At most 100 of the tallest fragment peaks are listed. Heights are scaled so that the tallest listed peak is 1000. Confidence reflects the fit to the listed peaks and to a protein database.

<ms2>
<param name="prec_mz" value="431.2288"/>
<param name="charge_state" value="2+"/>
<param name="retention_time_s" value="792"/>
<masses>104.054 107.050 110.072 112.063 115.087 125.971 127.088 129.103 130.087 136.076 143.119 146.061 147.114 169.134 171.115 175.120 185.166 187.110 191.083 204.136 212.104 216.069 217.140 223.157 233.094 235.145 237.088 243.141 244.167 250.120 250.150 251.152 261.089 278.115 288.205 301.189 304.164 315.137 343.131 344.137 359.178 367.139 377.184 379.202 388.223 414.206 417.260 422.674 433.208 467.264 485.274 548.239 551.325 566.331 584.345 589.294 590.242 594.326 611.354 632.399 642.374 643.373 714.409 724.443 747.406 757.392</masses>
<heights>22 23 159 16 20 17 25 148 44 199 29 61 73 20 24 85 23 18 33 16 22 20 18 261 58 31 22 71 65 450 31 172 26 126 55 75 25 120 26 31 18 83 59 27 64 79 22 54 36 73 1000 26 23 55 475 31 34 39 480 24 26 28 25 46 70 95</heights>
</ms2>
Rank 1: NYVPSGPK
Confidence: firm
Modified residues: none | Elemental formula: C39H60N10O12 | Theoretical neutral mass: 860.4392 Da | Bond coverage: 7 of 7 | Source protein: Uncharacterized protein (C3Y92_05480, A0A4V0YQL5) | Neutral mass: 860.443 Da | Order taken from the database: none
Assigned peaks: [(485.274, "y5"), (584.345, "y6"), (250.120, "a2"), (136.076, "imm Y"), (129.103, "y1-H2O"), (278.115, "b2"), (301.189, "y3"), (467.264, "y5-H2O"), (147.114, "y1"), (243.141, "y5++"), (747.406, "y7"), (244.167, "y2"), (388.223, "y4"), (377.184, "b3"), (566.331, "y6-H2O"), (130.087, "y1-NH3"), (261.089, "b2-NH3"), (359.178, "b3-H2O")]

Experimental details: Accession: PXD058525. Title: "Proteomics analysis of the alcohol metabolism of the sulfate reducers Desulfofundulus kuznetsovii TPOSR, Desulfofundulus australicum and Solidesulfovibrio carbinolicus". Conditions of this sample: material: cells; genotype: wild type; treatment: electron donor: methanol; dose: 20 mM; medium: sulfate basal medium with cobalt and vitamin B12; time: mid-exponential phase. The sample was digested using trypsin. Spectra were acquired by HCD fragmentation; the instrument was Orbitrap Exploris 480.